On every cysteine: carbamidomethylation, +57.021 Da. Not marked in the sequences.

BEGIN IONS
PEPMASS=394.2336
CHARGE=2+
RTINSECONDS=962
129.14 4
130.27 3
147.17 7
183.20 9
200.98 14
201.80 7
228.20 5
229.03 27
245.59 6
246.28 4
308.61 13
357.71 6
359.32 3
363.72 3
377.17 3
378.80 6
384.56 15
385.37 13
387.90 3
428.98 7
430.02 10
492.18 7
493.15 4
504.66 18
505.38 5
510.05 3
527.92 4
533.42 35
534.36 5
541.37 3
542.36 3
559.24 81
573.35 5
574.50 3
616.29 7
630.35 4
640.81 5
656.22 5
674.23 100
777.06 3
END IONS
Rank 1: IDEAIVK
Match probability: 99%
PTMs: none; Elemental formula: C35H62N8O12; Theoretical neutral mass: 786.4487 Da; Precursor error: +5.0 ppm; Matched intensity: 55%; Backbone bonds with an ion: 5 of 6; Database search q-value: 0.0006; Protein match: 23S rRNA m(5)U-1939 methyltransferase (C8U37_10689, A0A2T5IMB5); Location: 174-180; Protein's organism: Trichococcus patagoniensis; Observed mass: 786.453 Da; Residues whose order the peaks leave open: I5-V6
Matched peaks: 147.17 is y_1, 359.32 is y_3, 430.02 is y_4, 559.24 is y_5, 674.23 is y_6, 229.03 is b_2, 428.98 is b_4, 656.22 is y_6-18, 200.98 is a_2

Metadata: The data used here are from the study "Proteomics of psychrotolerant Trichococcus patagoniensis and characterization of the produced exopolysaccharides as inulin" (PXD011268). The material is from Trichococcus patagoniensis. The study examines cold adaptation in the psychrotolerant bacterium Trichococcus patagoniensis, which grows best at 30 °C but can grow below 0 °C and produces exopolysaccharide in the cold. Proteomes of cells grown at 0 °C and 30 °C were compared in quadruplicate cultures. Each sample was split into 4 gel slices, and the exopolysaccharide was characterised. Experimental condition: strain: DSM 18806T; material: cells; treatment: growth at 0 °C; extract: French press lysate, in-gel tryptic digest; fraction: gel slice b. Digested with trypsin. The mass spectrometer used was LTQ Orbitrap, with CID as the fragmentation method. Expect fragment mass errors of up to 0.5 m/z.